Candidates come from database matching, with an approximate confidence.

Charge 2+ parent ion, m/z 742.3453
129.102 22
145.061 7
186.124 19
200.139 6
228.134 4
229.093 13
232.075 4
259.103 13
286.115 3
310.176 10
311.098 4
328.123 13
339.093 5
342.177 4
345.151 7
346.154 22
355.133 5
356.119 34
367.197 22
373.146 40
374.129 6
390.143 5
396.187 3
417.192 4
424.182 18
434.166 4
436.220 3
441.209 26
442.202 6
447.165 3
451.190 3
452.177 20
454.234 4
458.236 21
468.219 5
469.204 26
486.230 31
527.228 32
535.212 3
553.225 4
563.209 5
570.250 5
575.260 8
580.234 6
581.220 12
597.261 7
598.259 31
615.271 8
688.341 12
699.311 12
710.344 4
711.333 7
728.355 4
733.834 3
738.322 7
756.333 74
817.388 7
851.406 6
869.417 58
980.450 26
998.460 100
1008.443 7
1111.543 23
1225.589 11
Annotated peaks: [(310.18, "y2"), (367.20, "y3"), (527.23, "y4"), (598.26, "y5"), (699.31, "y6"), (756.33, "y7"), (869.42, "y8"), (998.46, "y9"), (1111.54, "y10"), (1225.59, "y11"), (145.06, "b2"), (259.10, "b3"), (373.15, "b4"), (486.23, "b5"), (615.27, "b6"), (728.36, "b7"), (738.32, "y7-H2O"), (851.41, "y8-H2O"), (980.45, "y9-H2O"), (355.13, "b4-H2O"), (356.12, "b4-NH3"), (468.22, "b5-H2O"), (469.20, "b5-NH3"), (597.26, "b6-H2O"), (710.34, "b7-H2O"), (711.33, "b7-NH3"), (345.15, "a4"), (458.24, "a5"), (733.83, "precursor-NH3++"), (186.12, "internal GK"), (200.14, "internal NI-CO"), (228.13, "internal NI"), (229.09, "internal NN"), (232.08, "internal AC[+57.0215]"), (286.12, "internal GNN"), (342.18, "internal NNI"), (346.15, "internal C[+57.0215]GK"), (390.14, "internal GTAC[+57.0215]"), (417.19, "internal AC[+57.0215]GK")]
Leading candidate: SGNNIELGTAC[+57.0215]GKY
How sure: secure
Elemental formula: C61H98N18O23S
Precursor error: -0.8 ppm
Bond coverage: 11 of 13
Source protein: Large ribosomal subunit protein eL30 (RPL30, P62888)
Protein positions: 75-88
Taxon: Homo sapiens

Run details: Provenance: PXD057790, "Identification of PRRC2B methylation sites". organism=Homo sapiens. Anti-HA immunoprecipitation from HEK 293T cells; S-trap digestion with chymotrypsin, reduction and alkylation, Oasis HLB cleanup; nanoAcquity nanoLC on Q Exactive Plus, DDA Top10; Proteome Discoverer search for arginine methylation. Sample details: strain: HEK 293T; extract: chymotrypsin digest. The protein sample was treated with chymotrypsin for digestion. Note that fragmentation was by HCD.